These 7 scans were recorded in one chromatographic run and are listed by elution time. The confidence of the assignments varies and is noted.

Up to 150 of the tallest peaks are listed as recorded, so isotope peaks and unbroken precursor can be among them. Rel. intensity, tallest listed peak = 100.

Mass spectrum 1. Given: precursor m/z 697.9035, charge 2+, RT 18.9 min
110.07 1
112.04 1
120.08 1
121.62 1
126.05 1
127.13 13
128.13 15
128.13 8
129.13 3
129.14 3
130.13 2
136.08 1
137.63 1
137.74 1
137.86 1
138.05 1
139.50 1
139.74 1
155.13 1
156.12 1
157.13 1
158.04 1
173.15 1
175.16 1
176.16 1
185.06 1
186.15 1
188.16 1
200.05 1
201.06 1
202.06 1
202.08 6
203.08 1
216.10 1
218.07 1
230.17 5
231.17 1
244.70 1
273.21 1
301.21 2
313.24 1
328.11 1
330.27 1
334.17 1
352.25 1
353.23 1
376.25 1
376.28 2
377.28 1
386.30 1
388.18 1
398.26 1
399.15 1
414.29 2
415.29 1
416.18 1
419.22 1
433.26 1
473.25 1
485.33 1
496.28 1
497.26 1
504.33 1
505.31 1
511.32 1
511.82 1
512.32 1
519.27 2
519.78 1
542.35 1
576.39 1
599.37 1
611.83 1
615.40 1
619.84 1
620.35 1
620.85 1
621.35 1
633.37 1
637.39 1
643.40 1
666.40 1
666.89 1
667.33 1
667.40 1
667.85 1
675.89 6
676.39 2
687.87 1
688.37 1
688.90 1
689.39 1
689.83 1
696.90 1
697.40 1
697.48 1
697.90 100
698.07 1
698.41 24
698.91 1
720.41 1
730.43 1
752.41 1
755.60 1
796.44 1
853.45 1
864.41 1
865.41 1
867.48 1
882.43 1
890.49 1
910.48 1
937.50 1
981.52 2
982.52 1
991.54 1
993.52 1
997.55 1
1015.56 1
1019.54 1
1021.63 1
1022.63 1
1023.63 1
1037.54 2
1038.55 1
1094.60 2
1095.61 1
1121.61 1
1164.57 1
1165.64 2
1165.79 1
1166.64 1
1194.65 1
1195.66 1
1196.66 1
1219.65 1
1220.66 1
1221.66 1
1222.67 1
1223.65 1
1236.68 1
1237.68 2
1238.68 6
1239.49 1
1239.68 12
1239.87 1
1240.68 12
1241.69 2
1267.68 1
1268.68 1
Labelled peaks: 376.28 y1 +K[+229.1629], 752.41 y4 +PQE[+21.9819], 853.45 y5 +T, 910.48 y6 +G, 981.52 y7 +A, 1094.60 y8 +I, 301.21 b1 +[+229.1629]-A, 414.29 b2 +I, 485.33 b3 +A, 542.35 b4 +G, 643.40 b5 +T, 1019.54 b8 +PQE[+21.9819], 273.21 a1, 386.30 a2, 615.40 a5, 991.54 a8, 688.90 parent-H2O(2+), 697.90 parent(2+), 230.17 whole tag, 127.13 tag reporter, 128.13 tag reporter, 128.13 tag reporter, 129.13 tag reporter, 129.14 tag reporter, 130.13 tag reporter, 231.17 whole tag isotope, 377.28 y1 isotope, 415.29 b2 isotope, 689.39 parent-H2O(2+) isotope, 698.41 parent(2+) isotope, 698.91 parent(2+) 2nd isotope, 982.52 y7 isotope, 1095.61 y8 isotope
Candidates, best first: {"[+229.1629]-AIAGTPQEK[+229.1629] with a sodium ion in place of a proton (+21.982 Da); the site is not settled": "90%"}
Neutral mass: 1393.792 Da

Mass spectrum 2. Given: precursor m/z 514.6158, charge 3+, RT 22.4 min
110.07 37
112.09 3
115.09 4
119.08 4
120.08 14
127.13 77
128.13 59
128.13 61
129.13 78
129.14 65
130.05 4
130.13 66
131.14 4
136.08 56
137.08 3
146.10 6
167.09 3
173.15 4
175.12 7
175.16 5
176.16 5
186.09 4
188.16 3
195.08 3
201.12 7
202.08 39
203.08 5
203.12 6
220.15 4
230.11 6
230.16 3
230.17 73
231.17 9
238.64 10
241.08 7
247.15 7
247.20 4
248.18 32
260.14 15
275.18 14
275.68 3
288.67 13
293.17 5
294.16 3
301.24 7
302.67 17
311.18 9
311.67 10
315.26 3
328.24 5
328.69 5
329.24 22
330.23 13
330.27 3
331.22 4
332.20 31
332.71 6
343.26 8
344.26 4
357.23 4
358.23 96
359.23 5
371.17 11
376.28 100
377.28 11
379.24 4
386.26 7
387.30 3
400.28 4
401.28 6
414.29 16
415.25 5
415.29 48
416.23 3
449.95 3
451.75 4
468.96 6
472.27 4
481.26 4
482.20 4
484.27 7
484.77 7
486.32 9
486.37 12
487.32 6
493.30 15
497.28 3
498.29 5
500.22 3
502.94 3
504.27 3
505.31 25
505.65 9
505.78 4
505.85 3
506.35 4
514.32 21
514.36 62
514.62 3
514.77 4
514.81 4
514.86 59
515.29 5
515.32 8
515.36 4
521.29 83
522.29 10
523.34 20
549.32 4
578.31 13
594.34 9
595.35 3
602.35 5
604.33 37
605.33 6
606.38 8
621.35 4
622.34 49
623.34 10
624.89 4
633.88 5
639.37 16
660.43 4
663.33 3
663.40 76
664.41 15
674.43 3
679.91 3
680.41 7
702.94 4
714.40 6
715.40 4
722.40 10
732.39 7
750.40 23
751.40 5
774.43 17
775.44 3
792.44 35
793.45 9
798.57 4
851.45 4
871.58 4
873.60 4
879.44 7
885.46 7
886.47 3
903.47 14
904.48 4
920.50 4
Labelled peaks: 376.28 y1 +K[+229.1629], 523.34 y2 +F, 606.38 y3 +T[-18.0106], 663.40 y4 +G, 332.20 y4(2+), 792.44 y5 +E, 920.50 y6 +Q, 358.23 b1 +[+229.1629]-Q, 521.29 b2 +Y, 622.34 b3 +T, 750.40 b4 +Q, 879.44 b5 +E, 774.43 y5-H2O, 903.47 y6-NH3, 451.75 y6-H2O(2+), 504.27 b2-NH3, 604.33 b3-H2O, 732.39 b4-H2O, 330.23 a1, 493.30 a2, 594.34 a3, 722.40 a4, 230.11 int TQ, 120.08 immonium F, 136.08 immonium Y, 230.17 whole tag, 127.13 tag reporter, 128.13 tag reporter, 128.13 tag reporter, 129.13 tag reporter, 129.14 tag reporter, 130.13 tag reporter, 131.14 tag reporter, 137.08 immonium Y isotope, 231.17 whole tag isotope, 332.71 y4(2+) isotope, 359.23 b1 isotope, 377.28 y1 isotope, 522.29 b2 isotope, 595.35 a3 isotope, 605.33 b3-H2O isotope, 623.34 b3 isotope, 664.41 y4 isotope, 751.40 b4 isotope, 775.44 y5-H2O isotope, 793.45 y5 isotope, 904.48 y6-NH3 isotope
Candidates, best first: {"[+229.1629]-QYTQEGT[-18.0106]FK[+229.1629]": "90%"}
Modifications: a TMT 6/10/11-plex tag on the N-terminus, dehydration on T7 and a TMT 6/10/11-plex tag on K9
Monoisotopic mass: 1540.8291 Da
Neutral mass: 1540.826 Da
Order not shown by the fragments: none

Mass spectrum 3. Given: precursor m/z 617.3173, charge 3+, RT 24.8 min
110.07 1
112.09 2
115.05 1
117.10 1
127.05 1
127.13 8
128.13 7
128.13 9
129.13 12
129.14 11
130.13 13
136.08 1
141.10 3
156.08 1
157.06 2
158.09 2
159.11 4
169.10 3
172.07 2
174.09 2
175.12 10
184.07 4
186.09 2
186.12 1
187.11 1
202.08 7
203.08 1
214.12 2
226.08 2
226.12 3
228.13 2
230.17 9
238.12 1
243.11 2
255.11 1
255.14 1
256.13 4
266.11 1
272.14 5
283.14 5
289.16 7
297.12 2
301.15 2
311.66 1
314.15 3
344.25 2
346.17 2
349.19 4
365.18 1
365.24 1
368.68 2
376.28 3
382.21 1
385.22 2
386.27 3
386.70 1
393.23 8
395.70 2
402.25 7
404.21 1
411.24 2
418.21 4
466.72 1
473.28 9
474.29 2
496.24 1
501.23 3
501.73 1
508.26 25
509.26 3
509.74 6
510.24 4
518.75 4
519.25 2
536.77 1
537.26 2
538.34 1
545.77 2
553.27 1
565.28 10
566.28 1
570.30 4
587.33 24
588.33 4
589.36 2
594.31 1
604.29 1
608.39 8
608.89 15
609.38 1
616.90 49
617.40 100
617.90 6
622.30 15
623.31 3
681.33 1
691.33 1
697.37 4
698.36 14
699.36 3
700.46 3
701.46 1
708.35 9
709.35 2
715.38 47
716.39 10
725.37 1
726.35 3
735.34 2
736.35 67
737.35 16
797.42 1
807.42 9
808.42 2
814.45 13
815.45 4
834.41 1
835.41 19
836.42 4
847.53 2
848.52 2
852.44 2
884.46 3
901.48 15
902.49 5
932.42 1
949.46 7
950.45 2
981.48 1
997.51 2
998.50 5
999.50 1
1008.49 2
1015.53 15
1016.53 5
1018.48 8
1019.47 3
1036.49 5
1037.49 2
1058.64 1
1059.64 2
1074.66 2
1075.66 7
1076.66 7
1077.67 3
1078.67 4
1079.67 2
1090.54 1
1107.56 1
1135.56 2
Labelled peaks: 175.12 y1 +R, 289.16 y2 +N, 402.25 y3 +L, 473.28 y4 +A, 587.33 y5 +N, 715.38 y6 +Q, 814.45 y7 +V, 901.48 y8 +S, 1015.53 y9 +N, 393.23 b1 +[+229.1629]-Y, 508.26 b2 +N[+0.9840], 565.28 b3 +G, 622.30 b4 +G, 736.35 b5 +N, 835.41 b6 +V, 949.46 b7 +N, 1036.49 b8 +S, 1135.56 b9 +V, 158.09 y1-NH3, 272.14 y2-NH3, 385.22 y3-NH3, 570.30 y5-NH3, 698.36 y6-NH3, 797.42 y7-NH3, 884.46 y8-NH3, 997.51 y9-H2O, 998.50 y9-NH3, 604.29 b4-H2O, 932.42 b7-NH3, 1018.48 b8-H2O, 365.24 a1, 594.31 a4, 708.35 a5, 807.42 a6, 1008.49 a8, 1107.56 a9, 115.05 int GG, 159.11 int SV-CO, 169.10 int SV-H2O, 172.07 int GN, 186.09 int NA, 186.12 int NV-CO, 187.11 int SV, 214.12 int NV, 228.13 int VQ, 243.11 int QN, 283.14 int VNS-H2O, 301.15 int VNS, 314.15 int QNA, 112.09 immonium R-NH3, 136.08 immonium Y, 230.17 whole tag, 127.13 tag reporter, 128.13 tag reporter, 128.13 tag reporter, 129.13 tag reporter, 129.14 tag reporter, 130.13 tag reporter, 474.29 y4 isotope, 509.26 b2 isotope, 566.28 b3 isotope, 588.33 y5 isotope, 623.31 b4 isotope, 699.36 y6-NH3 isotope, 709.35 a5 isotope, 716.39 y6 isotope, 737.35 b5 isotope, 808.42 a6 isotope, 815.45 y7 isotope, 836.42 b6 isotope, 902.49 y8 isotope, 950.45 b7 isotope, 999.50 y9-NH3 isotope, 1016.53 y9 isotope, 1019.47 b8-H2O isotope, 1037.49 b8 isotope
Candidates, best first: {"[+229.1629]-YN[+0.9840]GGNVNSVQNALNR": "99%"}
Modifications: a TMT 6/10/11-plex tag on the N-terminus and deamidation on N2
Monoisotopic mass: 1848.9281 Da
Neutral mass: 1848.930 Da
Order not shown by the fragments: none

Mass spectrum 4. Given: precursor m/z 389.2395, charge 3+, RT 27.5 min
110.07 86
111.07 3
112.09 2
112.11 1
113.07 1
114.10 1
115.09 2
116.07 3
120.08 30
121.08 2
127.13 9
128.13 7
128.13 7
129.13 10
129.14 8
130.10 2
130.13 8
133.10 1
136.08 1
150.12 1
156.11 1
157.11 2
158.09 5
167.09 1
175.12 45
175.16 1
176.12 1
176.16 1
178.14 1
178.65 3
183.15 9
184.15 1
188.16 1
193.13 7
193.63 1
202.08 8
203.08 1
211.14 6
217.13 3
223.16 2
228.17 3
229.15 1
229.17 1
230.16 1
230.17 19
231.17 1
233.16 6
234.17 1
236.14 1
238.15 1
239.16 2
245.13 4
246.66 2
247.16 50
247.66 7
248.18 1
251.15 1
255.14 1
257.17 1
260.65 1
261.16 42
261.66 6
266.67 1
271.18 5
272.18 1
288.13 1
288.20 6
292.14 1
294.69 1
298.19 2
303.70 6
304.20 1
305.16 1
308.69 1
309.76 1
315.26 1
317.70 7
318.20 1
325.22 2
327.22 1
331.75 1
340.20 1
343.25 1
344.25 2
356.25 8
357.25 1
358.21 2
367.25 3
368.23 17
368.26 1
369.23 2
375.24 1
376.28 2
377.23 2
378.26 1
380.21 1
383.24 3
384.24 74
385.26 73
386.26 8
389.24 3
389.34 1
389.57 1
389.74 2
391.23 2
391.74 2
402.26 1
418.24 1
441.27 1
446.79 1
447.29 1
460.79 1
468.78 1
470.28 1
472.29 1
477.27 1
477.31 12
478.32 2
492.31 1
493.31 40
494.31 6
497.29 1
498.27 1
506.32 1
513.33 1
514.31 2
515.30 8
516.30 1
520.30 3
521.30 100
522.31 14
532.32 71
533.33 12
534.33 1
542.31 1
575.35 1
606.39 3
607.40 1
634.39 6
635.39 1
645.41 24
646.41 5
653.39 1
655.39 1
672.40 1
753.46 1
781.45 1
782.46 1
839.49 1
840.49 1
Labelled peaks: 175.12 y1 +R, 288.20 y2 +L, 385.26 y3 +P, 193.13 y3(2+), 532.32 y4 +F, 266.67 y4(2+), 645.41 y5 +I, 839.49 y7 +GH, 327.22 b1 +[+229.1629]-P, 384.24 b2 +G, 521.30 b3 +H, 261.16 b3(2+), 634.39 b4 +I, 317.70 b4(2+), 781.45 b5 +F, 391.23 b5(2+), 157.11 y1-H2O, 158.09 y1-NH3, 271.18 y2-NH3, 367.25 y3-H2O, 368.23 y3-NH3, 514.31 y4-H2O, 515.30 y4-NH3, 308.69 b4-H2O(2+), 356.25 a2, 493.31 a3, 606.39 a4, 753.46 a5, 383.24 parent-H2O(3+), 389.24 parent(3+), 183.15 int PL-CO, 211.14 int PL, 217.13 int FP-CO, 223.16 int HI-CO, 245.13 int FP, 251.15 int HI, 358.21 int IFP, 110.07 immonium H, 112.09 immonium R-NH3, 120.08 immonium F, 230.17 whole tag, 127.13 tag reporter, 128.13 tag reporter, 128.13 tag reporter, 129.13 tag reporter, 129.14 tag reporter, 130.13 tag reporter, 111.07 immonium H isotope, 121.08 immonium F isotope, 176.12 y1 isotope, 184.15 int PL-CO isotope, 193.63 y3(2+) isotope, 231.17 whole tag isotope, 261.66 b3(2+) isotope, 272.18 y2-NH3 isotope, 318.20 b4(2+) isotope, 357.25 a2 isotope, 369.23 y3-NH3 isotope, 386.26 y3 isotope, 389.57 parent(3+) isotope, 391.74 b5(2+) isotope, 494.31 a3 isotope, 516.30 y4-NH3 isotope, 522.31 b3 isotope, 533.33 y4 isotope, 534.33 y4 2nd isotope, 607.40 a4 isotope, 635.39 b4 isotope, 646.41 y5 isotope, 782.46 b5 isotope, 840.49 y7 isotope
Candidates, best first: {"[+229.1629]-PGHIFPLR": "99%"}
Modifications: a TMT 6/10/11-plex tag on the N-terminus
Monoisotopic mass: 1164.6971 Da
Neutral mass: 1164.697 Da
Order not shown by the fragments: none

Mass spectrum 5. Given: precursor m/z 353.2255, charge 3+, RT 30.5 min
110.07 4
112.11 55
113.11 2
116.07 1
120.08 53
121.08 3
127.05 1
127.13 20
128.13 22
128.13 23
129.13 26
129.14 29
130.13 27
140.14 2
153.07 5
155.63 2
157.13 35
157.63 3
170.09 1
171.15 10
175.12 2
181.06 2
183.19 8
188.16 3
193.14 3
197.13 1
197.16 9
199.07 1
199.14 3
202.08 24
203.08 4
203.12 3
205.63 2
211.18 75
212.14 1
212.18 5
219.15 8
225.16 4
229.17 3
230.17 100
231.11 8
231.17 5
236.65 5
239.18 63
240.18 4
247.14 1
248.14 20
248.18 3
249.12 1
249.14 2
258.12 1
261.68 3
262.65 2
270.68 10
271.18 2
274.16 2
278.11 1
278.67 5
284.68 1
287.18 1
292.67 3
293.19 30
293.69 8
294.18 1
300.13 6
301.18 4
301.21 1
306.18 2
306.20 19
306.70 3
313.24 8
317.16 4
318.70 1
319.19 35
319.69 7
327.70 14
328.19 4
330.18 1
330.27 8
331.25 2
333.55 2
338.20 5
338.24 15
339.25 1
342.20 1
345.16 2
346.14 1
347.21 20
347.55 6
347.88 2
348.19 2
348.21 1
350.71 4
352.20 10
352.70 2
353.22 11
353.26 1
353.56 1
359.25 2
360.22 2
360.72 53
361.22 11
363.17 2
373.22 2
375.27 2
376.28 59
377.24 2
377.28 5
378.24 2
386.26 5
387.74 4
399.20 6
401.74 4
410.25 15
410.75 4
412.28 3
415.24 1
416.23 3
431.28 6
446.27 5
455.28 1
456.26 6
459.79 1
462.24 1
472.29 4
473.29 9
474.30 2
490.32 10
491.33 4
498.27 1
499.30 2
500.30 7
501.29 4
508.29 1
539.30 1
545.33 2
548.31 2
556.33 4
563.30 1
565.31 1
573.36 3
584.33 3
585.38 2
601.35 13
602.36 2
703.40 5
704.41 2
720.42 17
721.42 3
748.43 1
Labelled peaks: nothing assigned
Candidates, best first: unassigned
Neutral mass: 1056.655 Da

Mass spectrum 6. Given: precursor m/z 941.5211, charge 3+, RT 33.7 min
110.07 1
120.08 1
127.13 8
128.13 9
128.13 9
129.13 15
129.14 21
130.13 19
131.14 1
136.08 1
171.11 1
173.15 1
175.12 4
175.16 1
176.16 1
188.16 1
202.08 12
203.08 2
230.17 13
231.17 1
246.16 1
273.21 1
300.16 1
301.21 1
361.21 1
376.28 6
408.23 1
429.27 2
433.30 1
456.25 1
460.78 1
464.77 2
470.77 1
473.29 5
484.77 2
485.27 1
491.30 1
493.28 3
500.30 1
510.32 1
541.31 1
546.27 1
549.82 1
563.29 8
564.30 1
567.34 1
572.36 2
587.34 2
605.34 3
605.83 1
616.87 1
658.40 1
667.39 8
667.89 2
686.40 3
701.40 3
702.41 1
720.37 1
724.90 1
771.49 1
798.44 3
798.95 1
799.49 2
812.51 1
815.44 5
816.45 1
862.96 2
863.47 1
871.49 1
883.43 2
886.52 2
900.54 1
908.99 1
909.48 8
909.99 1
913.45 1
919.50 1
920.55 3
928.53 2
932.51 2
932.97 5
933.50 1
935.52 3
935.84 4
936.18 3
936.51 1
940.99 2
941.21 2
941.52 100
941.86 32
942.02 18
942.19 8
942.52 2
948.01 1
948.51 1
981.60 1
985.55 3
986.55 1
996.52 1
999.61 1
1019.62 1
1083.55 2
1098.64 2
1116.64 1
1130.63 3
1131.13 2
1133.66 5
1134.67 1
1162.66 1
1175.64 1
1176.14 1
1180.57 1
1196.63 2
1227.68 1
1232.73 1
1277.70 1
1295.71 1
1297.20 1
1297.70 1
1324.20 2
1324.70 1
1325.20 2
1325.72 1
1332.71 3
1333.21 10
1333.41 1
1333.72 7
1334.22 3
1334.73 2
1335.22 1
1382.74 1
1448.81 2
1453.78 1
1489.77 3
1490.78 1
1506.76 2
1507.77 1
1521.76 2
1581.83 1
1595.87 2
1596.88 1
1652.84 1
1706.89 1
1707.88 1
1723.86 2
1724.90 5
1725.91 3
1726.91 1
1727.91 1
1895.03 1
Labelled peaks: 175.12 y1 +R, 246.16 y2 +A, 563.29 y5 +PGY, 920.55 y6 +K[+229.1629], 460.78 y6(2+), 1019.62 y7 +V, 510.32 y7(2+), 1133.66 y8 +N, 567.34 y8(2+), 1232.73 y9 +V, 616.87 y9(2+), 667.39 y10(2+) +T, 1448.81 y11 +D, 724.90 y11(2+), 1595.87 y12 +F, 798.44 y12(2+), 1724.90 y13 +E, 862.96 y13(2+), 919.50 y14(2+) +L, 1895.03 y15 +G, 948.01 y15(2+), 1175.64 y19(2+), 473.29 b2 +K[+229.1629]D, 572.36 b3 +V, 701.40 b4 +E, 815.44 b5 +N, 408.23 b5(2+), 928.53 b6 +L, 464.77 b6(2+), 985.55 b7 +G, 493.28 b7(2+), 1098.64 b8 +L, 549.82 b8(2+), 1227.68 b9 +E, 1489.77 b11 +FD, 1130.63 b16(2+), 546.27 y5-NH3, 1116.64 y8-NH3, 456.25 b6-NH3(2+), 484.77 b7-NH3(2+), 541.31 b8-NH3(2+), 605.34 b9-H2O(2+), 605.83 b9-NH3(2+), 900.54 a6, 935.52 parent-H2O(3+), 941.52 parent(3+), 171.11 int LG, 300.16 int GLE, 120.08 immonium F, 136.08 immonium Y, 230.17 whole tag, 127.13 tag reporter, 128.13 tag reporter, 128.13 tag reporter, 129.13 tag reporter, 129.14 tag reporter, 130.13 tag reporter, 131.14 tag reporter, 231.17 whole tag isotope, 485.27 b7-NH3(2+) isotope, 564.30 y5 isotope, 667.89 y10(2+) isotope, 702.41 b4 isotope, 798.95 y12(2+) isotope, 816.45 b5 isotope, 863.47 y13(2+) isotope, 935.84 parent-H2O(3+) isotope, 936.18 parent-H2O(3+) 2nd isotope, 936.51 parent-H2O(3+) 3rd isotope, 941.86 parent(3+) isotope, 942.19 parent(3+) 2nd isotope, 948.51 y15(2+) isotope, 986.55 b7 isotope, 1131.13 b16(2+) isotope, 1134.67 y8 isotope, 1176.14 y19(2+) isotope, 1490.78 b11 isotope, 1596.88 y12 isotope, 1725.91 y13 isotope, 1726.91 y13 2nd isotope, 1727.91 y13 3rd isotope
Candidates, best first: {"K[+229.1629]DVENLGLEFDTVNVK[+229.1629]PGYAR": "99%"}
Modifications: a TMT 6/10/11-plex tag on K1 and a TMT 6/10/11-plex tag on K16
Monoisotopic mass: 2821.5380 Da
Neutral mass: 2821.541 Da
Order not shown by the fragments: K1-D2, P17-Y19

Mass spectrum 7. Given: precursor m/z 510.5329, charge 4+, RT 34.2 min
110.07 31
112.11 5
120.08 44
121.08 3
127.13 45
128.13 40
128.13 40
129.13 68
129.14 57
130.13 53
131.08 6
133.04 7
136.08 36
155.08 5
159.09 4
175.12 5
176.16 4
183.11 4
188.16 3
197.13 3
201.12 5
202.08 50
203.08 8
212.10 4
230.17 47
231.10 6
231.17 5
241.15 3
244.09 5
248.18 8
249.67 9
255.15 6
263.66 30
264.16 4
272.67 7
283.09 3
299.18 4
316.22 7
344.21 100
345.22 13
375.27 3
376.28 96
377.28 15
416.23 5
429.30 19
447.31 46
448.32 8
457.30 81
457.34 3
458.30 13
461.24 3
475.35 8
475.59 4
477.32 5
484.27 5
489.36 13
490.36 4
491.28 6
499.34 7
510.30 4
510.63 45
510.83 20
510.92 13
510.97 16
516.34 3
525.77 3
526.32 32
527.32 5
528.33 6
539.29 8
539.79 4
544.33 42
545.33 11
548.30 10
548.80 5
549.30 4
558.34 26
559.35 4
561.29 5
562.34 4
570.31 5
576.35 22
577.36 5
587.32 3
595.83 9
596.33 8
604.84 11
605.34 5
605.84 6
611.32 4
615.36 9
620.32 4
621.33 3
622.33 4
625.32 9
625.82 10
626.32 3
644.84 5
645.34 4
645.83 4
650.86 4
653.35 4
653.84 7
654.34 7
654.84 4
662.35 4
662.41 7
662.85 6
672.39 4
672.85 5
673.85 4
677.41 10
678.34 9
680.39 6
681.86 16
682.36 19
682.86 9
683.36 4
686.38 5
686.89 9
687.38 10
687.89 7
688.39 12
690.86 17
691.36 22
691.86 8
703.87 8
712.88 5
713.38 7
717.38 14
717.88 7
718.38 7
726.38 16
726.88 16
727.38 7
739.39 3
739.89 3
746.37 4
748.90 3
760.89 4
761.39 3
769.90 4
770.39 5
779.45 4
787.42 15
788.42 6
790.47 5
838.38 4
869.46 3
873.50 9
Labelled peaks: nothing assigned
Candidates, best first: unidentified
Neutral mass: 2038.102 Da

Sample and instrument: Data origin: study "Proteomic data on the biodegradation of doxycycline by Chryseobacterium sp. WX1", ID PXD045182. Taxonomy: Chryseobacterium sp. P567. Sample conditions: strain: WX1; material: cells; time: 24 h; medium: doxycycline degradation medium. Cleaved with trypsin. Acquisition: HCD on Orbitrap Exploris 480.